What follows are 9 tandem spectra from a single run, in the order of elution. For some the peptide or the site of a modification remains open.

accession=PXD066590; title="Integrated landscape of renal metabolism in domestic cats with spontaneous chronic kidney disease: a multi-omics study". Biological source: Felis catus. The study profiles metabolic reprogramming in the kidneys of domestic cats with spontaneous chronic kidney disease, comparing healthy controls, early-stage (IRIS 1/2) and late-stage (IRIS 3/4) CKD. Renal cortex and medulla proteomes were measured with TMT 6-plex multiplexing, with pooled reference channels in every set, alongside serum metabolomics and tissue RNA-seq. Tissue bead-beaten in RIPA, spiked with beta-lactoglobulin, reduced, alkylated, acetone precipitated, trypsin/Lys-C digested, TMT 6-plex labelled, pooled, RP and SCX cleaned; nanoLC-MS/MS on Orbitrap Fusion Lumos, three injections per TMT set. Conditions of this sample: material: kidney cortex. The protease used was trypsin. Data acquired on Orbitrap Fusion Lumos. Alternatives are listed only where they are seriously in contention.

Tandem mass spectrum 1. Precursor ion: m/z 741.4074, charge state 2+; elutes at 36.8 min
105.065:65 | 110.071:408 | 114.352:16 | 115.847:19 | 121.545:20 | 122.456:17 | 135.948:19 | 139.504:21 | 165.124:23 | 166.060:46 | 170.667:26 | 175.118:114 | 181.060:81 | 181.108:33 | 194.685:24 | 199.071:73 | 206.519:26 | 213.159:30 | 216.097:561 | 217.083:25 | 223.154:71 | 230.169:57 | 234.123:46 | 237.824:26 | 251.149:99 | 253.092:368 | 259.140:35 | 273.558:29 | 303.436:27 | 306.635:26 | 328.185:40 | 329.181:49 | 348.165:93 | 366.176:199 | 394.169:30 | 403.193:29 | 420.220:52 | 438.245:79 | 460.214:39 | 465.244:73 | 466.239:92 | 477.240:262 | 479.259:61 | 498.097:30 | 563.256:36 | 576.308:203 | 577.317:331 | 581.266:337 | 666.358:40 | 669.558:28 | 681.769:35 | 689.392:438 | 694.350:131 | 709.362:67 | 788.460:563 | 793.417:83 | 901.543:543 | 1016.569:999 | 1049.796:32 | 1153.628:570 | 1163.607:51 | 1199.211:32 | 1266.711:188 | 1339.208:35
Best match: no confident match

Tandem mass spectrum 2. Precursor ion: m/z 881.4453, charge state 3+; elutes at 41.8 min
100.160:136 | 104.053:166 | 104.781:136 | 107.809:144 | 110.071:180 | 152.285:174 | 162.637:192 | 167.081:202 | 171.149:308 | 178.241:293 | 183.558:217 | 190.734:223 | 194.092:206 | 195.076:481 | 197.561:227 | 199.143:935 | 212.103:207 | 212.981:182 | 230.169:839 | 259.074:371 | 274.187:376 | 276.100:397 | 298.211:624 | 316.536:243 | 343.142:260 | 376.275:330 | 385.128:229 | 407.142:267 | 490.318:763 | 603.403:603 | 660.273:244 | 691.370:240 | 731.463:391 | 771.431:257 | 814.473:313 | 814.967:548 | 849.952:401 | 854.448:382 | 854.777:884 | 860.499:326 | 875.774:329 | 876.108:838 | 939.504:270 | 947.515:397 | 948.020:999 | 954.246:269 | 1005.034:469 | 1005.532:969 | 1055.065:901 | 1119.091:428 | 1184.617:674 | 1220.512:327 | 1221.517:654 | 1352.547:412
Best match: no peptide assigned

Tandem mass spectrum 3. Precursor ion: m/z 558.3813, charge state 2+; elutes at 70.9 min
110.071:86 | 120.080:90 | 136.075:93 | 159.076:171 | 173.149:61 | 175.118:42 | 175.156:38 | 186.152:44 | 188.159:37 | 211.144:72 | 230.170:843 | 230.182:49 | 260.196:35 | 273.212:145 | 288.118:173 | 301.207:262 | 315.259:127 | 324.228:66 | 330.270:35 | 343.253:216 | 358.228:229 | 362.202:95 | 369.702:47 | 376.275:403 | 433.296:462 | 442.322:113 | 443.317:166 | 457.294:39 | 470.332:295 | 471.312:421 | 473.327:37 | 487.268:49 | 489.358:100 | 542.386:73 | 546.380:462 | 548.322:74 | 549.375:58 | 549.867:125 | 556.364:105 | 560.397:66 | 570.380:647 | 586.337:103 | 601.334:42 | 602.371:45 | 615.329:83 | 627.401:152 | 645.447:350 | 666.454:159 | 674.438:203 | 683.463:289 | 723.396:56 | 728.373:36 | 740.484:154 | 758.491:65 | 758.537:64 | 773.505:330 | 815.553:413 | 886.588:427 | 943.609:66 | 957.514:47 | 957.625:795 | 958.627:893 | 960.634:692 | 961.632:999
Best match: [TMT6plex]-AGLVIGK[TMT6plex] (fairly confident)
Modified residues: a TMT 6/10/11-plex tag on the N-terminus and a TMT 6/10/11-plex tag on K7 | Intensity explained: 42% | Bond coverage: 6 of 6
Peak assignments:
230.17 → whole tag
273.21 → a1
301.21 → b1
358.23 → b2
376.28 → y1
433.30 → y2
443.32 → a3
471.31 → b3
542.39 → a4
546.38 → y3
549.38 → precursor-H2O^2+
549.87 → precursor-NH3^2+
570.38 → b4
645.45 → y4
683.46 → b5
740.48 → b6
758.54 → y5
815.55 → y6

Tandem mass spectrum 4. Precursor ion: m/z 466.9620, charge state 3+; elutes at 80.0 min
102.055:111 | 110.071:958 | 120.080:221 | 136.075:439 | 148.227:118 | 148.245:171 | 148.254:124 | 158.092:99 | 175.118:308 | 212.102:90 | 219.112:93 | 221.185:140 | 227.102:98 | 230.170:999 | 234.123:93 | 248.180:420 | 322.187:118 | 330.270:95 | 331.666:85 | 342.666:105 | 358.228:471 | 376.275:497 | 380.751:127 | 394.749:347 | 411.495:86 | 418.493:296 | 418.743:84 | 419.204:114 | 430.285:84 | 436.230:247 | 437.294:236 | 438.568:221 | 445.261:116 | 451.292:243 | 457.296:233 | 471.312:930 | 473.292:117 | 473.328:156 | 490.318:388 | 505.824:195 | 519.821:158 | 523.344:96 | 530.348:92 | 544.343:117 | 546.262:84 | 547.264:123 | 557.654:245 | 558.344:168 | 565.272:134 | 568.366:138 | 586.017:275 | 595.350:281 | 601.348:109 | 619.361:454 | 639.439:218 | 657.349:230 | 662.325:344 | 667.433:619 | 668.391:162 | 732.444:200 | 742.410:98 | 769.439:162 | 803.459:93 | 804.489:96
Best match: not identified

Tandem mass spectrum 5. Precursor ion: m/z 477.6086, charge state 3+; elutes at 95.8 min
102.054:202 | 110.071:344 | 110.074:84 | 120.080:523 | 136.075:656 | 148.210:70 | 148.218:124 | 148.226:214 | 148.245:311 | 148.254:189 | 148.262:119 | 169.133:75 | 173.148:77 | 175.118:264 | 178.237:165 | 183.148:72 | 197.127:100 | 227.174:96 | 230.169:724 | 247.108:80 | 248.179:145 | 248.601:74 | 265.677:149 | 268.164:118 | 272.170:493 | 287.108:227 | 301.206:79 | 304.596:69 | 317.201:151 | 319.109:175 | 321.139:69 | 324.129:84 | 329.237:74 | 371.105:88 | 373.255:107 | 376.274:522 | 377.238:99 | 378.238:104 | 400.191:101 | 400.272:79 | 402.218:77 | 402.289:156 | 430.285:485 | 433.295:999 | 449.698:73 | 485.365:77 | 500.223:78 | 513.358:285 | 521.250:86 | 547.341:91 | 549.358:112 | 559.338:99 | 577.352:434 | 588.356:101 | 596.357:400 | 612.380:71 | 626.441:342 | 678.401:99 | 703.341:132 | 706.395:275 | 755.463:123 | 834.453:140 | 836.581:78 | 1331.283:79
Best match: none found

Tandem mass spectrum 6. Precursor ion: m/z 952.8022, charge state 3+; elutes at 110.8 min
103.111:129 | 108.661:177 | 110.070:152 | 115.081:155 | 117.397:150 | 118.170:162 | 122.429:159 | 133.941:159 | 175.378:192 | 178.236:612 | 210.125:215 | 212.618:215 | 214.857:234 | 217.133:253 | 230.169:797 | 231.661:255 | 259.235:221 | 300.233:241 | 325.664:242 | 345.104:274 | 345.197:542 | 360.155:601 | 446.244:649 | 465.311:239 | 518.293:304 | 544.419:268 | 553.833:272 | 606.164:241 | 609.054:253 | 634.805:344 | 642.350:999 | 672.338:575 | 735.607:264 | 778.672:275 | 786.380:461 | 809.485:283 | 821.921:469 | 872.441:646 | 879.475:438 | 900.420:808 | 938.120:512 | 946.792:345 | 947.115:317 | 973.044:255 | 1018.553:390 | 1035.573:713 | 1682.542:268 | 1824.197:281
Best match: unassigned

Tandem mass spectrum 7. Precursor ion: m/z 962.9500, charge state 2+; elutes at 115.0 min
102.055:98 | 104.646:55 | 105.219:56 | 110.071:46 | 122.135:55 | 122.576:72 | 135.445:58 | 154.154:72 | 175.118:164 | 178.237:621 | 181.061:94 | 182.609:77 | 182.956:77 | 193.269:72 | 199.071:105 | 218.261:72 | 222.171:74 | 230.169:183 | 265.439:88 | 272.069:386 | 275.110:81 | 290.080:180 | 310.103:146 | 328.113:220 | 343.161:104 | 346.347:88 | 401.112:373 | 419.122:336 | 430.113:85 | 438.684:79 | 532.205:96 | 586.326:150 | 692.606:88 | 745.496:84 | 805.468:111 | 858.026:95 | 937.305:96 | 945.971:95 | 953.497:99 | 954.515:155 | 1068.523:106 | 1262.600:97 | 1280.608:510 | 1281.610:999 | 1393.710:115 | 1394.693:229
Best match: unknown

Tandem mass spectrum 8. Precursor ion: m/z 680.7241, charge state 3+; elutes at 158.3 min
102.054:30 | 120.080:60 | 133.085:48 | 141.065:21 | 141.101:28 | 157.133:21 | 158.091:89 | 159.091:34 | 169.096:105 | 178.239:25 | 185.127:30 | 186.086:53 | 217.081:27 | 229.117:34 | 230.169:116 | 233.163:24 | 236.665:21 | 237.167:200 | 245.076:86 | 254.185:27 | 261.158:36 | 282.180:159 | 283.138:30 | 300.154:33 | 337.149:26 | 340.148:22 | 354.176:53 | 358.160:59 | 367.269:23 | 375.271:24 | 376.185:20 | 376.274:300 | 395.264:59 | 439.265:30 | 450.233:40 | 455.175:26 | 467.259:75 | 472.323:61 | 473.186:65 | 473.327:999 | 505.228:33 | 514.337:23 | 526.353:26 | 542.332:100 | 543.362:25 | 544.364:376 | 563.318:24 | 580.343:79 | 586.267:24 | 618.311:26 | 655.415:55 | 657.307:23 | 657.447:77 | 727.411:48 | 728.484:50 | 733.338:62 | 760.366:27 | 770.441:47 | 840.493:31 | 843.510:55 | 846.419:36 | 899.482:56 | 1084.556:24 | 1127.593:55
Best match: unidentified

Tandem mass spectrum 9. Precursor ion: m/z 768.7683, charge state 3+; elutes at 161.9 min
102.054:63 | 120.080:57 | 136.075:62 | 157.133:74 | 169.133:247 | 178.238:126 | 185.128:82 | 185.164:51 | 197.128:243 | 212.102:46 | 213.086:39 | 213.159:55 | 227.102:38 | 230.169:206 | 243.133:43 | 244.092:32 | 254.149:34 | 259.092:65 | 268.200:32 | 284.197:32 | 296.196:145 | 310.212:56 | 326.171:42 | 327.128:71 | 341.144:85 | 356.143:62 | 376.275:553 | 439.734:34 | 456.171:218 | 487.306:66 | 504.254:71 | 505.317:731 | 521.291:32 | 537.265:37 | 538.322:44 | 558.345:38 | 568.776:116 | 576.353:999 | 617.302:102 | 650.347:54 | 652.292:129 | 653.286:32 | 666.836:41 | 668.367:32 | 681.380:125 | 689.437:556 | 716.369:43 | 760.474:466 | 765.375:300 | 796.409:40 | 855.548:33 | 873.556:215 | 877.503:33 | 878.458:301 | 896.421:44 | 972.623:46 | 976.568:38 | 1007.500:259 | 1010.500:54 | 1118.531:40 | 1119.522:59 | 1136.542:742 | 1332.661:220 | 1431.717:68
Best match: no confident match